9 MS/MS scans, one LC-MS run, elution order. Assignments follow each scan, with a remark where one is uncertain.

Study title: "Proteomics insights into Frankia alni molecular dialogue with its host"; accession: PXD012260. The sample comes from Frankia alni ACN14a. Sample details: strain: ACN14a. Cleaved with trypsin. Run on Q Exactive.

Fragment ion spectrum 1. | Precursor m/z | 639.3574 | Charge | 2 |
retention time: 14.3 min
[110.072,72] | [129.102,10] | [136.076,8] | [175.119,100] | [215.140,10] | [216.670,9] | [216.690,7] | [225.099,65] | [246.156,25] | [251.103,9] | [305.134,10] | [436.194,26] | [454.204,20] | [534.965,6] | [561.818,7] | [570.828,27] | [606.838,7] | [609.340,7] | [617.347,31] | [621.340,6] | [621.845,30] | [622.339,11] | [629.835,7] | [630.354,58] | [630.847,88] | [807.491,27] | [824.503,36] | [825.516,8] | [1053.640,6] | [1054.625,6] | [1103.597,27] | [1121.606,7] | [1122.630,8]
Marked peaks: 110.072 [immonium H] | 175.119 [y1] | 225.099 [b2] | 436.194 [b4-H2O] | 454.204 [b4] | 561.818 [y10-H2O^2] | 570.828 [y10^2] | 630.354 [prec-H2O^2] | 630.847 [prec-NH3^2] | 824.503 [y7] | 1103.597 [b10] | 1122.630 [y10-H2O]
Proposed sequence: HSQTPPSVLRR
Confidence: very likely
Mods: none | Elemental formula: C54H92N20O16 | Theoretical neutral mass: 1276.7000 Da | Error: +0.2 ppm

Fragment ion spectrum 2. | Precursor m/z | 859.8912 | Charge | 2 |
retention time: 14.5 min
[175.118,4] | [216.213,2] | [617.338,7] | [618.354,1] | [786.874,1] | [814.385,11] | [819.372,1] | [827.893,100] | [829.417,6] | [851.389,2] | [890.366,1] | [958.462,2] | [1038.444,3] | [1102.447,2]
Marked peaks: 175.118 [y1] | 617.338 [y7] | 827.893 [prec-CH4SO^2] | 829.417 [y9] | 851.389 [prec-NH3^2] | 890.366 [b7] | 958.462 [y10] | 1038.444 [b9-CH4SO] | 1102.447 [b9]
Proposed sequence: M[+15.9949]REQAEEPDAAASAAR
Confidence: very likely
Mods: oxidation on M1 | Elemental formula: C67H111N23O28S | Theoretical neutral mass: 1717.7690 Da | Error: -0.6 ppm

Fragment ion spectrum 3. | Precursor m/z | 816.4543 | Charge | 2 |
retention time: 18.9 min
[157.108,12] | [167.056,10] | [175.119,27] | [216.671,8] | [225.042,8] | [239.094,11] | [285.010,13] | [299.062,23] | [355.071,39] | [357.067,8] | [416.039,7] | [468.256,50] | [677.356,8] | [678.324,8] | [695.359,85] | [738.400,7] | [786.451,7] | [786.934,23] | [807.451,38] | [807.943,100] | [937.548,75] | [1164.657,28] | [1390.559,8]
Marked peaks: 157.108 [y1-H2O] | 175.119 [y1] | 468.256 [b4] | 677.356 [y6-H2O] | 695.359 [y6] | 738.400 [y13^2] | 807.451 [prec-H2O^2] | 807.943 [prec-NH3^2] | 937.548 [b8] | 1164.657 [y10]
Proposed sequence: RPVDLKIDQPHSAR
Confidence: very likely
Mods: none | Elemental formula: C70H118N24O21 | Theoretical neutral mass: 1630.8903 Da | Error: +2.3 ppm

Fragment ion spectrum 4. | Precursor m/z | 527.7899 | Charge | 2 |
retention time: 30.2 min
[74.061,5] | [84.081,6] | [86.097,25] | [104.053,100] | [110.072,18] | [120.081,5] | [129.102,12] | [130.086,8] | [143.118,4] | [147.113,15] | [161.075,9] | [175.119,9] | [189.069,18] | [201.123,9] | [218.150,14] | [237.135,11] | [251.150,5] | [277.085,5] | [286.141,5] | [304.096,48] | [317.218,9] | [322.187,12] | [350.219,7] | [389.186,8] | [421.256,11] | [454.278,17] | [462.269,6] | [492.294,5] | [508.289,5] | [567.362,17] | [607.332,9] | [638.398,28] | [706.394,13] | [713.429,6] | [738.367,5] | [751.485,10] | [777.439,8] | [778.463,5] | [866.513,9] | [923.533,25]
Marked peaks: 84.081 [immonium K-NH3] | 86.097 [immonium L/I] | 104.053 [immonium M] | 110.072 [immonium H] | 129.102 [y1-H2O] | 130.086 [y1-NH3] | 147.113 [y1] | 161.075 [a2] | 189.069 [b2] | 201.123 [y2-NH3] | 218.150 [y2] | 237.135 [int HV] | 251.150 [int LH] | 286.141 [int GDL] | 304.096 [b3] | 317.218 [y3] | 322.187 [int ALH] | 350.219 [int LHV] | 421.256 [int ALHV] | 454.278 [y4] | 462.269 [y9^2] | 567.362 [y5] | 638.398 [y6] | 738.367 [b7] | 751.485 [y7] | 866.513 [y8] | 923.533 [y9]
Proposed sequence: MGDLALHVAK
Confidence: near certain
Mods: none | Elemental formula: C46H79N13O13S | Theoretical neutral mass: 1053.5641 Da | Error: +1.1 ppm

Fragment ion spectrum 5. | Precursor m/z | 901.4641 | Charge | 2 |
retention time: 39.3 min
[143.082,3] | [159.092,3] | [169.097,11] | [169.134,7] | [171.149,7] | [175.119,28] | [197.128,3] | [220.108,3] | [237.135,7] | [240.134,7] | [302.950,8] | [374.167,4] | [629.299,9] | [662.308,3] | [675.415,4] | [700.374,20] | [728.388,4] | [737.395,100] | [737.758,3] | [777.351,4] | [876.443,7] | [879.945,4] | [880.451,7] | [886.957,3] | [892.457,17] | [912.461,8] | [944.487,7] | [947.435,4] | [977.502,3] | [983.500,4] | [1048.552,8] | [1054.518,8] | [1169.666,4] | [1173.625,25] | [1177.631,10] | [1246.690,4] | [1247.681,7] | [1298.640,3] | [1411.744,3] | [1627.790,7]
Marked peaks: 143.082 [b2] | 159.092 [immonium W] | 169.134 [int PV-CO] | 175.119 [y1] | 197.128 [int PV] | 374.167 [y3-NH3] | 629.299 [b7] | 700.374 [y12-NH3^2] | 728.388 [y13-H2O^2] | 737.395 [y13^2] | 876.443 [y7] | 892.457 [prec-H2O^2] | 977.502 [y8] | 1173.625 [y10] | 1298.640 [b13] | 1411.744 [b14] | 1627.790 [b16]
Proposed sequence: AAADGSRPVTVSWISER
Confidence: near certain
Mods: none | Elemental formula: C77H124N24O26 | Theoretical neutral mass: 1800.9119 Da | Error: +1.0 ppm

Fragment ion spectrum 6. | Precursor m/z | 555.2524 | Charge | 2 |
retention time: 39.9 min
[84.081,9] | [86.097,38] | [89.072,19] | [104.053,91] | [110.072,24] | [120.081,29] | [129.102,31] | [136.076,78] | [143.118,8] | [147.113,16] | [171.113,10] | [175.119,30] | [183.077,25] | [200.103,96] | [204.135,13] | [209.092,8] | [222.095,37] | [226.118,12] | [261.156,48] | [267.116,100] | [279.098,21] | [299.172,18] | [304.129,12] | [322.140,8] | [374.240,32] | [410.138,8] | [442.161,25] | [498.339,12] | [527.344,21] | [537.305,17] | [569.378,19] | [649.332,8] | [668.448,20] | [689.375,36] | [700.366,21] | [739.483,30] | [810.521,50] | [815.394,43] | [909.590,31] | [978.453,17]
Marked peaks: 84.081 [immonium K-NH3] | 86.097 [immonium L/I] | 104.053 [immonium M] | 129.102 [y1-H2O] | 136.076 [immonium Y] | 143.118 [int LG-CO] | 147.113 [y1] | 171.113 [int LG] | 204.135 [y2] | 261.156 [y3] | 267.116 [a2] | 279.098 [int YD] | 374.240 [y4] | 410.138 [b3] | 442.161 [int YDY] | 537.305 [y5] | 700.366 [y6] | 815.394 [y7] | 978.453 [y8]
Proposed sequence: MYDYYLGGK
Confidence: near certain
Mods: none | Elemental formula: C52H72N10O15S | Theoretical neutral mass: 1108.4899 Da | Error: +0.3 ppm

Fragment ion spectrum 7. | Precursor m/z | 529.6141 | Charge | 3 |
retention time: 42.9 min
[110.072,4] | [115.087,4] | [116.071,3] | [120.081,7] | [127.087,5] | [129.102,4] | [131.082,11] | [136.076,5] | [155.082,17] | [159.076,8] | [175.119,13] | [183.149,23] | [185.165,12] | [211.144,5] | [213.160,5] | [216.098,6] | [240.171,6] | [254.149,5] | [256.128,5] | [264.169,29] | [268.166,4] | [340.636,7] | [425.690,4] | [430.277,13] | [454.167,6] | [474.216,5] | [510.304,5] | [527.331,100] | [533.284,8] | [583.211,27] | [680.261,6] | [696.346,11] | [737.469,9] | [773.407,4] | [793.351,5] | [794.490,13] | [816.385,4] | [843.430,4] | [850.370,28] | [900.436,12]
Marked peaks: 110.072 [immonium H] | 127.087 [int GP-CO] | 155.082 [int GP] | 175.119 [y1] | 183.149 [int PL-CO] | 211.144 [int PL] | 254.149 [int PGV] | 264.169 [y5^2] | 268.166 [int PLG] | 340.636 [b6^2] | 425.690 [b8^2] | 430.277 [y4] | 454.167 [b4] | 474.216 [b9^2] | 510.304 [y5-NH3] | 527.331 [y5] | 583.211 [b5] | 680.261 [b6] | 737.469 [y7] | 793.351 [b7] | 794.490 [y8] | 850.370 [b8]
Proposed sequence: DSHNEPLGPIPGVVR
Confidence: near certain
Mods: none | Elemental formula: C69H111N21O22 | Theoretical neutral mass: 1585.8213 Da | Error: -0.5 ppm
Probably co-isolated: SAGFYWATR, charge 2, m/z 529.76; its peaks: 159.076 [b2] | 216.098 [b3] | 533.284 [y4] | 696.346 [y5] | 900.436 [y7]

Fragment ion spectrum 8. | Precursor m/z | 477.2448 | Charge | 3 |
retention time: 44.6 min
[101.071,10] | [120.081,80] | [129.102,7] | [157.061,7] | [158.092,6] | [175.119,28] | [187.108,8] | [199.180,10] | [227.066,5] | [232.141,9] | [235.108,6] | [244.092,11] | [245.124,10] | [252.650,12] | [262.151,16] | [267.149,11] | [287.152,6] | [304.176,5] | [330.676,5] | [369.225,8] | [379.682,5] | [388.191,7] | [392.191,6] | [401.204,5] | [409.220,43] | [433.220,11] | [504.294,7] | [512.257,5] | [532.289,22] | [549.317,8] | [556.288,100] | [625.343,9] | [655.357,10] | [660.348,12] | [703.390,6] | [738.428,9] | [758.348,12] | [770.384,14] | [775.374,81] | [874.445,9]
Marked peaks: 101.071 [immonium Q] | 120.081 [immonium F] | 158.092 [y1-NH3] | 175.119 [y1] | 235.108 [int FS] | 244.092 [int QD] | 245.124 [y2-NH3] | 262.151 [y2] | 287.152 [b2-NH3] | 304.176 [b2] | 330.676 [b5^2] | 379.682 [b6-NH3^2] | 388.191 [b6^2] | 392.191 [y3-NH3] | 409.220 [y3] | 433.220 [b3] | 504.294 [a4] | 532.289 [b4] | 556.288 [y4] | 655.357 [y5] | 660.348 [b5] | 758.348 [b6-NH3] | 770.384 [y6] | 775.374 [b6] | 874.445 [b7]
Proposed sequence: FREVQDVFFSR
Confidence: near certain
Mods: none | Elemental formula: C66H96N18O18 | Theoretical neutral mass: 1428.7150 Da | Error: -1.7 ppm

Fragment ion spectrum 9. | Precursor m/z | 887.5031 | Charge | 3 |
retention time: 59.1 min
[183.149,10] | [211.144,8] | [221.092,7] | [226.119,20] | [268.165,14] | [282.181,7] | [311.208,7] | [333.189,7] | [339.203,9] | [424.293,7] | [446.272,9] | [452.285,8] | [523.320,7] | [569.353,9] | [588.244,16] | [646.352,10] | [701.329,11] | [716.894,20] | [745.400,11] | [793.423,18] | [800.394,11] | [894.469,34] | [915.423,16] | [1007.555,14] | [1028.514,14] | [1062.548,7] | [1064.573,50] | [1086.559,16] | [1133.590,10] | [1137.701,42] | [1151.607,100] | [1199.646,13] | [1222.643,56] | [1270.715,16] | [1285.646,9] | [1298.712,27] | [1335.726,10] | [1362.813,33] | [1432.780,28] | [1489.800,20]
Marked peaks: 569.353 [y11^2] | 1086.559 [b10] | 1137.701 [y11] | 1199.646 [b11] | 1270.715 [a12] | 1298.712 [b12] | 1362.813 [y13]
Proposed sequence: SAELFREPGVIVPQPGAVELLAVLR
Confidence: toss-up
Probably co-isolated: VALGPLASGLTFAELASR, charge 2, m/z 887.00; its peaks: 333.189 [y3] | 446.272 [y4] | 646.352 [y6] | 793.423 [y7] | 894.469 [y8] | 1007.555 [y9] | 1064.573 [y10] | 1151.607 [y11] | 1222.643 [y12] | 1335.726 [y13] | 1432.780 [y14] | 1489.800 [y15]